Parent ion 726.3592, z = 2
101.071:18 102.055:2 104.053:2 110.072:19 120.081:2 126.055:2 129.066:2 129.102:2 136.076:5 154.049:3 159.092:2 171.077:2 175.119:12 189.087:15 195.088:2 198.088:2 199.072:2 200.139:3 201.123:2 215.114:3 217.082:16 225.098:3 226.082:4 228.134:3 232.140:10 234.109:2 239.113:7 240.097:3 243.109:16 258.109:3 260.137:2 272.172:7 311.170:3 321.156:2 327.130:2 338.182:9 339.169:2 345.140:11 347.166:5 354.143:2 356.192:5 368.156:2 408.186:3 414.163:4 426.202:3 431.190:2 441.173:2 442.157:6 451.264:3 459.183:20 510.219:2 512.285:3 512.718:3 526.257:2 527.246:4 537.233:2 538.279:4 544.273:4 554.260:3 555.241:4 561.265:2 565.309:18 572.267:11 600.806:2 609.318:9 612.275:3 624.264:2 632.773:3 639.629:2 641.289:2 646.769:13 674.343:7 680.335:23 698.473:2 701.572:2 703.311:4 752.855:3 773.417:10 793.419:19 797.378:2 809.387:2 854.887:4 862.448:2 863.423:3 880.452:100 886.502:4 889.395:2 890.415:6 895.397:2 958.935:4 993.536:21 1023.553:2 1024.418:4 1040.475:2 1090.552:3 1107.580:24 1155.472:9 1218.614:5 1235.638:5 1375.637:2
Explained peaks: 880.452 y7, 1107.580 y9, 680.335 y5, 993.536 y8, 459.183 b4, 793.419 y6, 565.309 y4, 101.071 immonium Q, 243.109 int QN, 217.082 b2, 189.087 a2, 175.119 y1, 572.267 b5, 345.140 b3, 609.318 y10-H2O^2, 338.182 y2, 442.157 b4-NH3, 1235.638 y10, 1218.614 y10-NH3, 356.192 int QNI, 136.076 immonium Y, 544.273 a5, 555.241 b5-NH3, 1090.552 y9-NH3, 258.109 int EQ, 228.134 int NI, 200.139 int NI-CO, 240.097 int EQ-H2O, 451.264 y3, 215.114 int QN-CO, 863.423 y7-NH3, 554.260 b5-H2O, 431.190 a4, 201.123 int IS, 327.130 b3-H2O, 441.173 b4-H2O, 862.448 y7-H2O, 321.156 y2-NH3, 199.072 b2-H2O, 641.289 b6-H2O, 102.055 immonium E
Potential peptides:
  SEQNISIDNLYR (prob. 99%)
Mass error: -0.9 ppm
Explained intensity: 66%
Bonds covered: 10 of 11
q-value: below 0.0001
Organism: Paracoccus denitrificans
Neutral mass: 1450.704 Da

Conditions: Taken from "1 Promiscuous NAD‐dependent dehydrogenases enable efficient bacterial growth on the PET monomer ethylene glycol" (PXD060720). The sample was taken from Paracoccus denitrificans SD1. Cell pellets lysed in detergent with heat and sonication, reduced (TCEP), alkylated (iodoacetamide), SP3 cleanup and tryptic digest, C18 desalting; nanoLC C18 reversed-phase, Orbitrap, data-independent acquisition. Sample details: material: cells. Proteins were cut into peptides with trypsin. Spectra were recorded on Orbitrap Exploris 480 using HCD fragmentation.